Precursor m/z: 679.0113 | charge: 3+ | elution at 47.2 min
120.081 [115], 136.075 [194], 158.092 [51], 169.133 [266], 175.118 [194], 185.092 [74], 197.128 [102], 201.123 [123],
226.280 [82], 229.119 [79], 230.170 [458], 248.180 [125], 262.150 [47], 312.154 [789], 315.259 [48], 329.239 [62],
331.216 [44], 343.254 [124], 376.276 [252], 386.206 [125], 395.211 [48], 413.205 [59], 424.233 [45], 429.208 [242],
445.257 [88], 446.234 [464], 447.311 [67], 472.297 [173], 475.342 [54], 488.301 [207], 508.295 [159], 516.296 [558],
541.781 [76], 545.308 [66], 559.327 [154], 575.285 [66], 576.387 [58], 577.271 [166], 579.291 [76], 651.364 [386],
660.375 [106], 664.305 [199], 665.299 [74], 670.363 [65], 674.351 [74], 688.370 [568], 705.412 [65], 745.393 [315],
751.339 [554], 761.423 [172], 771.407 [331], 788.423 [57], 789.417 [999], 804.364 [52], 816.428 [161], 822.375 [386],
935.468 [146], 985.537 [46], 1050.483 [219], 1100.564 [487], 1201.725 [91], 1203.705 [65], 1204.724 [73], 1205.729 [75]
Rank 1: (tmt)-IESETPVDLASSMPSSR - almost certain, 99%
Modifications: a TMT 6/10/11-plex tag on the N-terminus
Chemical formula: C82[13C]4H144N21[15N]O32S
Bond coverage: 15 of 16
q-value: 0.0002
Organism: Homo sapiens
Interpreted peaks:
mz,ion
158.092,y1-NH3
169.133,internal PV-CO
175.118,y1
185.092,internal PS
197.128,internal PV
201.123,internal DL-CO
229.119,internal DL
230.170,tag ion
262.150,y2
312.154,internal PVD
315.259,a1
343.254,b1
413.205,internal TPVD
429.208,y4-NH3
446.234,y4
472.297,b2
559.327,b3
575.285,y11²⁺
577.271,y5
660.375,a4
664.305,y6
670.363,b4-H2O
688.370,b4
751.339,y7
761.423,a5
771.407,b5-H2O
789.417,b5
804.364,y8-H2O
822.375,y8
985.537,b7
1050.483,y10
1100.564,b8

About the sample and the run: Source organism: Homo sapiens. Sample details: strain: SaOS-2; material: osteosarcoma cells; tmt mix: MST4 overexpression and empty vector control, three replicates each. Digestion enzyme: trypsin. The spectra come from Orbitrap Fusion, and fragmentation was by HCD.